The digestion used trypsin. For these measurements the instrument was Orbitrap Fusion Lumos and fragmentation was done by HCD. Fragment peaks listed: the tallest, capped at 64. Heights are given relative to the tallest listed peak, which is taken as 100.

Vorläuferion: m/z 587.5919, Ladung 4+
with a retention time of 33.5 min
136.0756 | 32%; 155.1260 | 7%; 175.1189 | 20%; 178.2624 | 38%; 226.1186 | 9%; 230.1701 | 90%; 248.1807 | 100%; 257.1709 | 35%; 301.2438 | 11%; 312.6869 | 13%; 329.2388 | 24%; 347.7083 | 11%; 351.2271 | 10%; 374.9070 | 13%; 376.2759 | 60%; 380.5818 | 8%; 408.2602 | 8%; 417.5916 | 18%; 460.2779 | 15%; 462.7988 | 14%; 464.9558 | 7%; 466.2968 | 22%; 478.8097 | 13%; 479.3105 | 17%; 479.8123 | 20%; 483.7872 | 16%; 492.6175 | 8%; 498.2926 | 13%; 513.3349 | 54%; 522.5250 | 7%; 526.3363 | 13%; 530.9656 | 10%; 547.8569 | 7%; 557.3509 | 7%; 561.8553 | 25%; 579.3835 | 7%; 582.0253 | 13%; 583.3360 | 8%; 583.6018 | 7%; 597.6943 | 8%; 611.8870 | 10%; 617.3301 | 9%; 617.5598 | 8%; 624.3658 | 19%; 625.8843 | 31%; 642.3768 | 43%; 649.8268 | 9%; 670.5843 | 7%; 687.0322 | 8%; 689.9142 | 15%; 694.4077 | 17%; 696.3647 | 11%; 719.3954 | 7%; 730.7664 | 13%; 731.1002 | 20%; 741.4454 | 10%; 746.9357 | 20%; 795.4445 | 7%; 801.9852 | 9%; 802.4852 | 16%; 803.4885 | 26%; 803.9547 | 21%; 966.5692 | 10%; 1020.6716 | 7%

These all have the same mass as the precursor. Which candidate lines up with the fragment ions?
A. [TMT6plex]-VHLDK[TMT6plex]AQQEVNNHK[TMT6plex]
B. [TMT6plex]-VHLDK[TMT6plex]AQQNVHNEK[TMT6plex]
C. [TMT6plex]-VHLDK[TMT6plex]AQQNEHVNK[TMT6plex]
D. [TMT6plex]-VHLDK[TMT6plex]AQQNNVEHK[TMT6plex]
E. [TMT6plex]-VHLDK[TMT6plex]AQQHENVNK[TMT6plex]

Answer: D

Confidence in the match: confident
Peak assignments: cleaved tag = 230.1701 | y2²⁺ = 257.1709 | a1 = 301.2438 | y3-H2O²⁺ = 312.6869 | b1 = 329.2388 | b4²⁺ = 347.7083 | b5³⁺ = 351.2271 | b6³⁺ = 374.9070 | y1 = 376.2759 | b7³⁺ = 417.5916 | b8³⁺ = 460.2779 | b2 = 466.2968 | b9³⁺ = 498.2926 | y2 = 513.3349 | b5²⁺ = 526.3363 | b6²⁺ = 561.8553 | b3 = 579.3835 | prec-NH3⁴⁺ = 583.3360 | y3-H2O = 624.3658 | b7²⁺ = 625.8843 | y3 = 642.3768 | b8²⁺ = 689.9142 | b4 = 694.4077 | y4 = 741.4454 | b9²⁺ = 746.9357 | b10-NH3²⁺ = 795.4445 | b10²⁺ = 803.9547